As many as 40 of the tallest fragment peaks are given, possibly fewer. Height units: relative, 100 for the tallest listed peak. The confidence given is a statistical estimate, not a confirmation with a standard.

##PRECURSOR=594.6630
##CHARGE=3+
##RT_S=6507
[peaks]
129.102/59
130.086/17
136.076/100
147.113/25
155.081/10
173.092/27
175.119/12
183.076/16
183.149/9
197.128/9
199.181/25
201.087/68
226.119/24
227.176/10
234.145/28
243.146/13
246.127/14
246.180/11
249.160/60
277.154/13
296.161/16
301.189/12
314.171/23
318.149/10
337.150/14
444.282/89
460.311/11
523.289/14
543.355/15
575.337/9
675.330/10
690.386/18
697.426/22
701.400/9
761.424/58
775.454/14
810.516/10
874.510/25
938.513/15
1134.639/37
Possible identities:
* LYENKPVYSLDTIVK, probability 0.99
Molecular formula: C83H132N18O25
Theoretical neutral mass: 1780.9611 Da
Precursor error: +3.4 ppm
Cleavages seen: 8 of 14
Protein match: Pescadillo homolog (lpd-7, Q95Y89)
Precursor neutral mass: 1780.967 Da
Assigned peaks: 147.11 -> y_1, 246.18 -> y_2, 460.31 -> y_4, 575.34 -> y_5, 775.45 -> y_7, 938.51 -> y_8, 1134.64 -> y_10, 277.15 -> b_2, 129.10 -> y_1-18, 130.09 -> y_1-17, 249.16 -> a_2, 675.33 -> int. PVYSLD, 136.08 -> Imm-Y

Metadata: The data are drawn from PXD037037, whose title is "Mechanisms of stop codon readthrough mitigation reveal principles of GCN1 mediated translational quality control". The study's record names Caenorhabditis elegans and Homo sapiens. The sample was digested using trypsin. Fragment spectra were generated by HCD and measured on Q Exactive HF.